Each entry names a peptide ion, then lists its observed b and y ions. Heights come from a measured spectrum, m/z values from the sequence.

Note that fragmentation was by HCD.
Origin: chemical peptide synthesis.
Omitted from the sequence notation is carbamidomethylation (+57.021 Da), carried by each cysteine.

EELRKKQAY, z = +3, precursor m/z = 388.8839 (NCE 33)
```
182.081|1.00 (y_1)
253.118|0.09 (y_2)
392.737|0.07 (b_6²⁺)
397.238|0.13 (y_6²⁺)
453.780|0.19 (y_7²⁺)
456.767|0.10 (b_7²⁺)
492.285|0.30 (b_8²⁺)
518.301|0.12 (y_8²⁺)
```

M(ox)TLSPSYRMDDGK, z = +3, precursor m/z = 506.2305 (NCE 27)
```
147.113|0.17 (y_1)
204.134|0.51 (y_2)
249.090|0.22 (b_2)
319.161|0.21 (y_3)
362.174|0.06 (b_3)
442.700|0.02 (y_7²⁺)
486.216|0.04 (y_8²⁺)
534.743|0.79 (y_9²⁺)
578.259|1.00 (y_10²⁺)
634.801|0.63 (y_11²⁺)
685.324|0.21 (y_12²⁺)
971.425|0.03 (y_8)
1068.478|0.09 (y_9)
```

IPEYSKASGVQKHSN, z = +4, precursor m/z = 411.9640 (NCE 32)
```
133.061|0.26 (y_1)
220.093|0.30 (y_2)
356.690|0.07 (y_6²⁺)
357.152|0.66 (y_3)
385.201|0.14 (y_7²⁺)
428.717|0.18 (y_8²⁺)
464.236|0.16 (y_9²⁺)
467.237|0.35 (b_9²⁺)
485.247|0.25 (y_4)
511.255|1.00 (y_14³⁺)
528.283|0.25 (y_10²⁺)
571.799|0.38 (y_11²⁺)
613.305|0.30 (y_5)
653.331|0.86 (y_12²⁺)
712.374|0.10 (y_6)
717.852|0.63 (y_13²⁺)
769.395|0.20 (y_7)
856.427|0.31 (y_8)
927.464|0.37 (y_9)
1142.591|0.05 (y_11)
```